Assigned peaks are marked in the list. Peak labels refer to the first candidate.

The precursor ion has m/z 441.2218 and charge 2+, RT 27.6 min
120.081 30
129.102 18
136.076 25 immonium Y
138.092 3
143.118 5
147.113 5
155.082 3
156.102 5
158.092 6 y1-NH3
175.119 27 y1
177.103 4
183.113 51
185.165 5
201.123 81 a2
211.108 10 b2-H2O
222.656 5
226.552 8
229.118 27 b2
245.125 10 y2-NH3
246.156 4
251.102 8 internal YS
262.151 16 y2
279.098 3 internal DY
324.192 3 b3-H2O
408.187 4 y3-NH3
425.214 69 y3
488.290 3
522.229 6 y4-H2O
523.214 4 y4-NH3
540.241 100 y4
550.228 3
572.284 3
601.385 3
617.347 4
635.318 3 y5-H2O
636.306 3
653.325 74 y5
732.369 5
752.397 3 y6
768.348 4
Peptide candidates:
1. EVIDYSR | confident, 99%
Modifications: none
Calculated mass: 880.4290 Da
Precursor error: +0.0 ppm
Explained intensity: 74%
Protein match: Phosphomannomutase (Ferpe_0261, H9UA64)
Measured neutral mass: 880.429 Da
Order taken from the database: none

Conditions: The sample material stems from Fervidobacterium pennivorans DSM 9078. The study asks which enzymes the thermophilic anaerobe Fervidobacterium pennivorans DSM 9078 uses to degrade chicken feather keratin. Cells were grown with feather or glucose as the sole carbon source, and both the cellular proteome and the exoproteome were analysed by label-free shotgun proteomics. Conditions of this sample: strain: DSM 9078; genome: CP003260. Proteins were digested with trypsin. The mass spectrometer used for acquisition was Orbitrap Exploris 480.